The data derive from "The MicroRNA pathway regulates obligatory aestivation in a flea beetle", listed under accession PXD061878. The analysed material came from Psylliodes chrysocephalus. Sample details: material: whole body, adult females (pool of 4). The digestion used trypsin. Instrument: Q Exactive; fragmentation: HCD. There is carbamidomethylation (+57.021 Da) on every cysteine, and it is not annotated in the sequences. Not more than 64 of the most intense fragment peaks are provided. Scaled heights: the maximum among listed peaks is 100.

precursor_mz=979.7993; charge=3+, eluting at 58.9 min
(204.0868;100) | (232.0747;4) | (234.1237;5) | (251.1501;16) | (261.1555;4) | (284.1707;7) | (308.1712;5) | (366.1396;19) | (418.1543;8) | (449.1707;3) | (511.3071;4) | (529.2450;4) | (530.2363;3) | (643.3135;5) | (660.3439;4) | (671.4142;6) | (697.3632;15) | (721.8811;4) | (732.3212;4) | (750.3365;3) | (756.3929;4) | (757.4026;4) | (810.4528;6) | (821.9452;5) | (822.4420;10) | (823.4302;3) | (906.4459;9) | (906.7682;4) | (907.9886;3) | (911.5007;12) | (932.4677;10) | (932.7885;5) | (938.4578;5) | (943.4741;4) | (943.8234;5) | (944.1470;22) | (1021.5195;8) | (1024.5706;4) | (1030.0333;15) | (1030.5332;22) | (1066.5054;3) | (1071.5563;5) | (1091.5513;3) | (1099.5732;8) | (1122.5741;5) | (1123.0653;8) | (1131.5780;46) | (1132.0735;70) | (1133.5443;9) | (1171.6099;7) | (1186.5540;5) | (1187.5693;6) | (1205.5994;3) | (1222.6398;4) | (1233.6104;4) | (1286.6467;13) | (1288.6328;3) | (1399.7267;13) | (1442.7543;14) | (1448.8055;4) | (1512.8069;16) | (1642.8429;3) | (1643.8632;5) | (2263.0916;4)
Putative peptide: MN(+876.32)TTVLLDM(+15.99)ITLGENIHK as its M+2 isotope
Reliability: 0.90
Modified residues: an N-glycan of composition HexNAc2Hex2Fuc1 on N2 and oxidation on M9 | Formula: C122H207N25O53S2 | Calculated mass: 2934.3713 Da | Matched intensity: 65% | Backbone bonds with an ion: 10 of 17 | Protein: Uncharacterized protein (PSYICH_LOCUS2493, A0A9P0CHA6) | Residues: 42-59 | Order not fixed by the main ion series: M1-V5, G13-E14, N15-I16, H17-K18
Interpreted peaks:
(204.0868;100) [oxonium HexNAc] | (232.0747;4) [?] | (234.1237;5) [?] | (251.1501;16) [internal-IH] | (261.1555;4) [?] | (284.1707;7) [y2] | (308.1712;5) [?] | (366.1396;19) [oxonium HexHexNAc] | (418.1543;8) [?] | (449.1707;3) [?] | (511.3071;4) [y4] | (529.2450;4) [b5-H2O] | (530.2363;3) [b5-NH3] | (643.3135;5) [b6-NH3] | (660.3439;4) [b6] | (671.4142;6) [?] | (697.3632;15) [y6] | (721.8811;4) [?] | (732.3212;4) [?] | (750.3365;3) [?] | (756.3929;4) [b7-NH3] | (757.4026;4) [b7-NH3 13C] | (810.4528;6) [y7] | (821.9452;5) [?] | (822.4420;10) [?] | (823.4302;3) [?] | (906.4459;9) [?] | (906.7682;4) [?] | (907.9886;3) [?] | (911.5007;12) [y8] | (932.4677;10) [?] | (932.7885;5) [?] | (938.4578;5) [?] | (943.4741;4) [?] | (943.8234;5) [?] | (944.1470;22) [?] | (1021.5195;8) [?] | (1024.5706;4) [y9] | (1030.0333;15) [Y0 2+] | (1030.5332;22) [Y0 2+ 13C] | (1066.5054;3) [?] | (1071.5563;5) [?] | (1091.5513;3) [?] | (1099.5732;8) [?] | (1122.5741;5) [?] | (1123.0653;8) [?] | (1131.5780;46) [Y1 2+] | (1132.0735;70) [Y1 2+ 13C] | (1133.5443;9) [?] | (1171.6099;7) [y10] | (1186.5540;5) [?] | (1187.5693;6) [?] | (1205.5994;3) [?] | (1222.6398;4) [y11-CH4SO] | (1233.6104;4) [?] | (1286.6467;13) [y11] | (1288.6328;3) [?] | (1399.7267;13) [y12] | (1442.7543;14) [?] | (1448.8055;4) [y13-CH4SO] | (1512.8069;16) [y13] | (1642.8429;3) [?] | (1643.8632;5) [?] | (2263.0916;4) [?]